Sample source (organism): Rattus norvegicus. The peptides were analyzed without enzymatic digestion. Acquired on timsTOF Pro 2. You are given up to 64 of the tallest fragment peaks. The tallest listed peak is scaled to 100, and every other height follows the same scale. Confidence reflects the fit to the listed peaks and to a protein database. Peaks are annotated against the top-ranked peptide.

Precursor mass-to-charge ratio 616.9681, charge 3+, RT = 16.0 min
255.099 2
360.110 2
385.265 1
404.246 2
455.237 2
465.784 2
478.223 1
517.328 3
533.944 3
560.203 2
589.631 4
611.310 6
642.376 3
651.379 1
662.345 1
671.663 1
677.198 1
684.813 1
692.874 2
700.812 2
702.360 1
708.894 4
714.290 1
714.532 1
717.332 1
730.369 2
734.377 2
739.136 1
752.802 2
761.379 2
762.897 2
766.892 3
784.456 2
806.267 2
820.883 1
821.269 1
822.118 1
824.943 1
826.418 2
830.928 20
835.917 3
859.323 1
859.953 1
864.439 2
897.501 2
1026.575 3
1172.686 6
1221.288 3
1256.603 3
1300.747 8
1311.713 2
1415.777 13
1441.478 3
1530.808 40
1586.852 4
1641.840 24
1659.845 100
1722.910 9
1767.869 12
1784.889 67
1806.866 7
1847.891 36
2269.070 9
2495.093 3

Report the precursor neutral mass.
It comes to 1847.882 Da, via (m/z − 1.00728) × 3.

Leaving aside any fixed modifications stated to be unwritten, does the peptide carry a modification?
Yes. Modification entry: acetylation on the N-terminus and oxidation on M1.

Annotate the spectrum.
404.246 y4, 517.328 y5 +I, 465.784 y8^2+ +ERK, 1172.686 y10 +EL, 1300.747 y11 +Q, 1415.777 y12 +D, 1530.808 y13 +D, 1659.845 y14 +E, 677.198 b5, 642.376 y11-NH3^2+, 1641.840 y14-H2O, 255.099 b2-CH4SO

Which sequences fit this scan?
(ac)-M(ox)EDDQELERKISGLK - firm

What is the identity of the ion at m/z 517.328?
Ion: y5. m/z: 517.328. Corresponds to the last 5 residues (ISGLK), charge 1+.

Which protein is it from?
DNA-directed RNA polymerases I and III subunit RPAC2 (Polr1d, A0A8I6AK96), residues 1 to 15.

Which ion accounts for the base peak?
The ion y14 accounts for m/z 1659.845: the last 14 residues (EDDQELERKISGLK), charge 1+.

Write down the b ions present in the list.
b5.